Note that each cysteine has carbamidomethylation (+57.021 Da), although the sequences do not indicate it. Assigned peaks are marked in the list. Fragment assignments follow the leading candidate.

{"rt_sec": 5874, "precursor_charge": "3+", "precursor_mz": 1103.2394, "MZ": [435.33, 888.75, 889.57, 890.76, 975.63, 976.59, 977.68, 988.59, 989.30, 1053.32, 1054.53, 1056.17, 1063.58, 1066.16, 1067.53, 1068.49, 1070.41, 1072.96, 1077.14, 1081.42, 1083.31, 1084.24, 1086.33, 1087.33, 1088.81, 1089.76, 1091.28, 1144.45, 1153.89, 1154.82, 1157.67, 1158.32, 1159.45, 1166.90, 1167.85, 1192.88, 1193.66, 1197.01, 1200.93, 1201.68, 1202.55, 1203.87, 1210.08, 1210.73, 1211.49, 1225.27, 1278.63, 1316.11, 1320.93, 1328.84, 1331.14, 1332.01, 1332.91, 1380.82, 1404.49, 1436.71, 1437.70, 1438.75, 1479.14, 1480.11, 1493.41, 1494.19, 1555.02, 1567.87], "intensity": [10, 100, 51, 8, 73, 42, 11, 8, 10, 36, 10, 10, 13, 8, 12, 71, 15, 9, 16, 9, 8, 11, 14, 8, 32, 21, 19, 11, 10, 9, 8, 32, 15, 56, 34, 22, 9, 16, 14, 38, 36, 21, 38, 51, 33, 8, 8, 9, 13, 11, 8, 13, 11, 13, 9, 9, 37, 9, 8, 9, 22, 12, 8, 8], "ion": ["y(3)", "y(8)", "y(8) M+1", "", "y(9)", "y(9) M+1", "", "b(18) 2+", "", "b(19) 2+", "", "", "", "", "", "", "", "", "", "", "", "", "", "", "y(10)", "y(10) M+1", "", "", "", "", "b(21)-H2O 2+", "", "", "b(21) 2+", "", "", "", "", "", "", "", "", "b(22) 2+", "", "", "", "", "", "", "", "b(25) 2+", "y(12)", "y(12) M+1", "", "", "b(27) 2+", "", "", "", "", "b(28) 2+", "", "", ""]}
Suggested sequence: QAGVATKGPNEYIQEIEFENLSPGSVIIFR selected as M+1
How sure: leaning
Also possible: Q[+0.9840]AGVATKGPNEYIQEIEFENLSPGSVIIFR (doubtful); QAGVATKGPN[+0.9840]EYIQEIEFENLSPGSVIIFR (doubtful)
Taxon: Mus musculus

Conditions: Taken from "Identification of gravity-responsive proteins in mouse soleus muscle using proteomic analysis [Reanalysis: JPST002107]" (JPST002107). The sample originates from Mus musculus. The digest was prepared with trypsin. Peptides were fragmented with CID and the spectra were recorded on LTQ Orbitrap Elite. Fragments were measured at unit resolution, so match them within 0.5 m/z.